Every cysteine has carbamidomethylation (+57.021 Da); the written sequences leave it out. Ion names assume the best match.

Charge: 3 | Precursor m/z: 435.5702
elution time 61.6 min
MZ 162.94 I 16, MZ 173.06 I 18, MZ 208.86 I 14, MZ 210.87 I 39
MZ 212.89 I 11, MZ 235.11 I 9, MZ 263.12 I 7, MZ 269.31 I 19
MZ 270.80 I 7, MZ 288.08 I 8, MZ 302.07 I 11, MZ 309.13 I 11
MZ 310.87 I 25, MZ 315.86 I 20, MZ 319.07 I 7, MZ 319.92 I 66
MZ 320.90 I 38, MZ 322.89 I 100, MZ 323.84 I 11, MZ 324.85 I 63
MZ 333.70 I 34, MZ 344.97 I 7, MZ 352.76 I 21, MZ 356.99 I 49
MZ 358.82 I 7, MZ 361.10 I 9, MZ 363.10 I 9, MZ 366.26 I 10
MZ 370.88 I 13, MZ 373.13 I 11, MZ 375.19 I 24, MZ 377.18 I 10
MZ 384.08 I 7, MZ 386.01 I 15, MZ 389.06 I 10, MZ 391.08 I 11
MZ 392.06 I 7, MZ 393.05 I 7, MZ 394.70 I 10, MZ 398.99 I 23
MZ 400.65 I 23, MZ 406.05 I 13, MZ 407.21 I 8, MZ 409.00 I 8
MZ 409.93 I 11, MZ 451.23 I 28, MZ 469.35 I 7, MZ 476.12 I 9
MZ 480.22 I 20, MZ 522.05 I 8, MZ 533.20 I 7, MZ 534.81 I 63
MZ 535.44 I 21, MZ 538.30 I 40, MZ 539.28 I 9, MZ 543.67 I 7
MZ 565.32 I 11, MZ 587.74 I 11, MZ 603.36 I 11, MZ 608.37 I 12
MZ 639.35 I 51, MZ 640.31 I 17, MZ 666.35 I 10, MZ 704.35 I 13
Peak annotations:
288.08 y2 +RL
451.23 y3 +Y
538.30 y4 +S
639.35 y5 +T
370.88 y6^2 +T
565.32 b5
666.35 b6 +T
333.70 b6^2
384.08 b7^2 +T
324.85 b6-H2O^2
173.06 a2
539.28 y4 13C
640.31 y5 13C
Peptide matches:
1) SIHNITTSYRL - 99%
Intensity explained: 26%
Cleavages seen: 5 of 10
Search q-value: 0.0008
From protein: Oxalate--CoA ligase (pcs60, O74976)
Protein positions: 189-199
Taxon: Schizosaccharomyces pombe
Measured neutral mass: 1303.689 Da
Cleavage: one end was not made by the enzyme
Order taken from the database: S1-I5, R10-L11

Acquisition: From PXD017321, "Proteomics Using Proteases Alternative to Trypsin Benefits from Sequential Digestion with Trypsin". The biological material was derived from Schizosaccharomyces pombe OY26. Recorded for this sample: strain: oy26; material: whole cell lysate; extract: in-gel digest with AspN. Digested with Asp-N. Setup: LTQ Orbitrap Elite, CID. The fragment scans are low resolution (about ±0.5 m/z).